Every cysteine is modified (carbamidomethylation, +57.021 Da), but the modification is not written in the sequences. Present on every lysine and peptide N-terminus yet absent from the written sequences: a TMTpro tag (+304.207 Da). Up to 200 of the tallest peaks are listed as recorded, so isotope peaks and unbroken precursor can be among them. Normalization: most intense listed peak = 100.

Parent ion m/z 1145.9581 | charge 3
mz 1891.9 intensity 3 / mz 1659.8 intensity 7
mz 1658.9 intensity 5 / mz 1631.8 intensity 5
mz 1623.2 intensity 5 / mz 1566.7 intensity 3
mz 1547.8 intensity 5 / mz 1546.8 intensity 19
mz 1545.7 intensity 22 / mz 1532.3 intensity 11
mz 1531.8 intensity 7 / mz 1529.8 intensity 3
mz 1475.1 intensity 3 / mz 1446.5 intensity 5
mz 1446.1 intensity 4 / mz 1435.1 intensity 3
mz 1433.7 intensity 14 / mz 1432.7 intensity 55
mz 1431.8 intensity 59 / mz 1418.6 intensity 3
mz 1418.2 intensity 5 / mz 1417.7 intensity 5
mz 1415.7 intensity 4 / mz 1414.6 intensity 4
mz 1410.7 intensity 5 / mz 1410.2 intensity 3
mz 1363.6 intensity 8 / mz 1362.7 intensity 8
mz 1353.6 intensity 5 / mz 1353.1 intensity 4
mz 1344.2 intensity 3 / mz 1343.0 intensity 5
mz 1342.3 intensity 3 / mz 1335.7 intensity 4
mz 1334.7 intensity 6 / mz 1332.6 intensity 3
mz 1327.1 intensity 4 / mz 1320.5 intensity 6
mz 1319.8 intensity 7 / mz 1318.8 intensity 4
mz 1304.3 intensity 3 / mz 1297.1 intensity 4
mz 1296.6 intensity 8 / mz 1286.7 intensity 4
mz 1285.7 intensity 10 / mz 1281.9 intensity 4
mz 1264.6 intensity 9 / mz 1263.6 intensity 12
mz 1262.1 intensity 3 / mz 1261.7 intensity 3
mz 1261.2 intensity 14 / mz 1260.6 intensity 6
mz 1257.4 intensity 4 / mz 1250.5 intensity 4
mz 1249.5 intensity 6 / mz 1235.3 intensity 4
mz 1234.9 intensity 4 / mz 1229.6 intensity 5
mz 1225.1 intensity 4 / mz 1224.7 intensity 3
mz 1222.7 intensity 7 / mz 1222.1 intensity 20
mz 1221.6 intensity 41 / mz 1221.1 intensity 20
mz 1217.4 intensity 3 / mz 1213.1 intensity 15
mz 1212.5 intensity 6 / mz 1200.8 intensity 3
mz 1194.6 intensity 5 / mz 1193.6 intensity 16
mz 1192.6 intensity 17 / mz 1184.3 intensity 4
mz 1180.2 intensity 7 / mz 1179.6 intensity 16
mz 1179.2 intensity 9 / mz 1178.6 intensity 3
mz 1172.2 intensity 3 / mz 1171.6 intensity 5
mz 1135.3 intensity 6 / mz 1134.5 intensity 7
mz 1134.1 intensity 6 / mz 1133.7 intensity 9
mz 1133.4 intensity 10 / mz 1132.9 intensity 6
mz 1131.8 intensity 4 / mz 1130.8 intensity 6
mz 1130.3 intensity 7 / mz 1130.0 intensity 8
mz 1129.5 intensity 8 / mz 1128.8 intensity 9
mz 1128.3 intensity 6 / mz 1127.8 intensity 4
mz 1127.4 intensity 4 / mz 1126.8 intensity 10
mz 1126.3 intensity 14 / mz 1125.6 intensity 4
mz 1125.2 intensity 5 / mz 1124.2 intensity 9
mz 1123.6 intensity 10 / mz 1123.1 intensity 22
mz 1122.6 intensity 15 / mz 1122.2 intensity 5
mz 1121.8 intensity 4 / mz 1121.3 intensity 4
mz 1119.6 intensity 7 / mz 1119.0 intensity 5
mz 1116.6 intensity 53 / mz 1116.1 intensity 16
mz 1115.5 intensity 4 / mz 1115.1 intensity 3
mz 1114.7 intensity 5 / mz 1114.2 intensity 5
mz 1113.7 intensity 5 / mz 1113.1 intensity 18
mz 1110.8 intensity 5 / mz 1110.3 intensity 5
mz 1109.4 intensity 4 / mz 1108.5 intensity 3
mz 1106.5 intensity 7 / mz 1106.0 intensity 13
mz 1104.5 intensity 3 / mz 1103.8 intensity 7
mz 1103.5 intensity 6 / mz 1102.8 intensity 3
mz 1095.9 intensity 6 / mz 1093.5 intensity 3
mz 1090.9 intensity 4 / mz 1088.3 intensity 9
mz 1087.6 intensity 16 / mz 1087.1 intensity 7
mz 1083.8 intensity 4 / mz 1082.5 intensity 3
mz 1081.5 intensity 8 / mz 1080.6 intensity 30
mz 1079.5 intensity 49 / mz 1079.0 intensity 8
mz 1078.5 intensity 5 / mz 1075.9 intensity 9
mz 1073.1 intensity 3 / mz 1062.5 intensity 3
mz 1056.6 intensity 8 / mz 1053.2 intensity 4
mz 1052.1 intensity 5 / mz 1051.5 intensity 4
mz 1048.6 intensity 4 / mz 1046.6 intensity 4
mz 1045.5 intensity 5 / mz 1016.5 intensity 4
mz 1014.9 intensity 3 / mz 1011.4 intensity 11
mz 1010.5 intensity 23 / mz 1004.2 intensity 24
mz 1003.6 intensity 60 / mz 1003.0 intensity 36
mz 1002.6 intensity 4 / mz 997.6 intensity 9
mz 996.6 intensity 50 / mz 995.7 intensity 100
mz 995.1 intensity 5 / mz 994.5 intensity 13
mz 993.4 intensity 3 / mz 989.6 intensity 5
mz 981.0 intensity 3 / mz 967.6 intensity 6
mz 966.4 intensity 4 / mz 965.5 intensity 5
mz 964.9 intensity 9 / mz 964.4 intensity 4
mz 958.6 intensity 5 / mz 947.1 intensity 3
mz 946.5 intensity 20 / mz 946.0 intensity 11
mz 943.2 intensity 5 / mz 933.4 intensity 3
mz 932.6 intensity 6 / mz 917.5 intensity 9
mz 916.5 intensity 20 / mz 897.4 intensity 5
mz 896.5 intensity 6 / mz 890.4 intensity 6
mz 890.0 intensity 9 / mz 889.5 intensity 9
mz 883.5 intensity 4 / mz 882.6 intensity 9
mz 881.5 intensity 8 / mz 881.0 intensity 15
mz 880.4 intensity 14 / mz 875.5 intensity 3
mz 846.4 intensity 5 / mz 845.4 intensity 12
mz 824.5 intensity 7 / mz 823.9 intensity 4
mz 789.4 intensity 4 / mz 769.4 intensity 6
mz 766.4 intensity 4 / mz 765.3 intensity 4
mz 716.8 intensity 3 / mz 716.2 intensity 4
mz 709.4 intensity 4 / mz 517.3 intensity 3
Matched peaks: y7 = 845.4; y8 = 916.5; y9 = 1079.5; y10 = 1192.6; y11 = 1263.6; y12 = 1334.7; y13 = 1431.8; y14 = 1545.7; y15 = 1658.9; y18^2 = 1010.5; y22^2 = 1221.6; b2 = 517.3; b4 = 769.4; b5 = 882.6; b6 = 995.7; b9 = 1318.8; b13^2 = 890.0; b14^2 = 946.0; b15^2 = 1003.6; b17^2 = 1087.6; b18^2 = 1123.1; b19^2 = 1179.6; y7+i = 846.4; b5+i = 883.5; y8+i = 917.5; b6+i = 996.6; y9+i = 1080.6; y10+i = 1193.6; y11+i = 1264.6; y12+i = 1335.7; y13+i = 1432.7; y14+i = 1546.8
Leading candidate: LVHDLLPPEVCSLLNPAAIYANNEISLR 99%
Modifications: only the fixed ones | Chemical formula: C148[13C]7H252N38[15N]2O45S | Theoretical neutral mass: 3434.8557 Da | Mass error: -0.9 ppm | Cleavages seen: 15 of 27 | Source protein: Isoform 2 of 5'-nucleotidase domain-containing protein 2 (NT5DC2, Q9H857-2) | Location: 75-102 | Species: Homo sapiens | Observed mass: 3434.852 Da | Residues the ladder does not order: L1-V2, H3-D4, P7-E9, C11-L13, N22-R28

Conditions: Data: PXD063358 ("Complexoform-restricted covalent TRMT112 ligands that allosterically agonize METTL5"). Species: Homo sapiens. Recorded for this sample: strain: Ramos; material: cells; extract: streptavidin enrichment of probe-labelled proteins (protein-directed ABPP); method: TMT multiplex, MS3, Orbitrap; multiplexed conditions: DMSO or competitors FWG-1A, FWG-1B, FWG-2A, FWG-2B (50 µM, 3 h) followed by alkyne probes FWG-3A, FWG-3B, FWG-4A, FWG-4B (10 µM, 1 h); fraction: 10. Proteolysis: trypsin. The experiment used CID for fragmentation. Fragments were measured at unit resolution, so match them within 0.5 m/z.